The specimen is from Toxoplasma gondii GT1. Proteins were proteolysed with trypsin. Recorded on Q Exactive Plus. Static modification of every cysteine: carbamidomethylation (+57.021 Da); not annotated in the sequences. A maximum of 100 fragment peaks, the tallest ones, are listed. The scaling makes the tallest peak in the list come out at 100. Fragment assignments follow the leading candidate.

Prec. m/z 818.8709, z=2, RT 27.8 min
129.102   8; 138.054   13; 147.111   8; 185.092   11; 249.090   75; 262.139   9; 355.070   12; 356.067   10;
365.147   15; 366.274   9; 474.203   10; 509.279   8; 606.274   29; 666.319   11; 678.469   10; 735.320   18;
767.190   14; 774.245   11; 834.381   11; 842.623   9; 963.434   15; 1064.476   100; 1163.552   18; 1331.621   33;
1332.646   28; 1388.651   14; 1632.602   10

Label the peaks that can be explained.
147.11 y1
262.14 y2
606.27 y6
735.32 y7
834.38 y8
963.43 y9
1064.48 y10
1163.55 y11
1331.62 y13
666.32 y13++
1388.65 y14
249.09 b2
474.20 b5
129.10 y1-H2O
185.09 b2-CH4SO

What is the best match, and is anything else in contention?
M(+15.99)TGPAVTEVEGSAEDK, probability 99%